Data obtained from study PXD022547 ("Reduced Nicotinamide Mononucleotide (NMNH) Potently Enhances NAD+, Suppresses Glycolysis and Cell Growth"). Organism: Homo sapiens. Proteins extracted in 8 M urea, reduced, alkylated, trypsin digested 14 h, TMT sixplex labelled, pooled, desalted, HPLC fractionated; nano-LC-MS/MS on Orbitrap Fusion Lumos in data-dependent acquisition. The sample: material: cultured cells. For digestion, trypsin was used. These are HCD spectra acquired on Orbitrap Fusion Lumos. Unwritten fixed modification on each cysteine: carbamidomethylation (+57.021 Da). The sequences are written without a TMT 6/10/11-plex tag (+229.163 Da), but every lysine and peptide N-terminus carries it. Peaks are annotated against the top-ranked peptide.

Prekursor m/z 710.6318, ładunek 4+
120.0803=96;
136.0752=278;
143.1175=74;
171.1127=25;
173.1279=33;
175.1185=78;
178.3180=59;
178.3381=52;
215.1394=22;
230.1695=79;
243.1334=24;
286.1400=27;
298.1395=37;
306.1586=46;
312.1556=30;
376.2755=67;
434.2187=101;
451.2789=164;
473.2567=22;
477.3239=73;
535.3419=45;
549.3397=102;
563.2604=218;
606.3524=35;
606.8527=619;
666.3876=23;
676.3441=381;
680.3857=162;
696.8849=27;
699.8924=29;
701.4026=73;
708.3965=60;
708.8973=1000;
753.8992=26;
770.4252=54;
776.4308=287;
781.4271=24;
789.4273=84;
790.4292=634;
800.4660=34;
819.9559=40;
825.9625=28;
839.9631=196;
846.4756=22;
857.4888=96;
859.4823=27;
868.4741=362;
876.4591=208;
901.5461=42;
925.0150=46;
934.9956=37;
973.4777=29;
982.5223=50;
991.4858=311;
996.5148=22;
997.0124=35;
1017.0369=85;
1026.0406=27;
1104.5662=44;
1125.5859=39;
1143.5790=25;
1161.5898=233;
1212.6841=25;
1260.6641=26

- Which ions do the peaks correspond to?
  m/z 175.1185: y1
m/z 306.1586: y2
m/z 434.2187: y3
m/z 563.2604: y4
m/z 676.3441: y5
m/z 789.4273: y6
m/z 876.4591: y7
m/z 991.4858: y8
m/z 1104.5662: y9
m/z 1161.5898: y10
m/z 1260.6641: y11
m/z 473.2567: b2
m/z 901.5461: b4
m/z 451.2789: b4^2+
m/z 549.3397: b6^2+
m/z 606.8527: b7^2+
m/z 680.3857: b8^2+
m/z 708.8973: b9^2+
m/z 790.4292: b10^2+
m/z 839.9631: b11^2+
m/z 868.4741: b12^2+
m/z 925.0150: b13^2+
m/z 982.5223: b14^2+
m/z 1026.0406: b15^2+
m/z 973.4777: y8-18
m/z 1143.5790: y10-18
m/z 699.8924: b9-18^2+
m/z 781.4271: b10-18^2+
m/z 1017.0369: b15-18^2+
m/z 143.1175: GI-28 internal
m/z 171.1127: GI internal
m/z 215.1394: LE-28 internal
m/z 243.1334: LE internal
m/z 286.1400: GID internal
m/z 312.1556: PVD internal
m/z 120.0803: immonium F
m/z 136.0752: immonium Y
m/z 230.1695: cleaved tag

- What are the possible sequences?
  NEKAPVDFGYVGIDSILEQMR - confident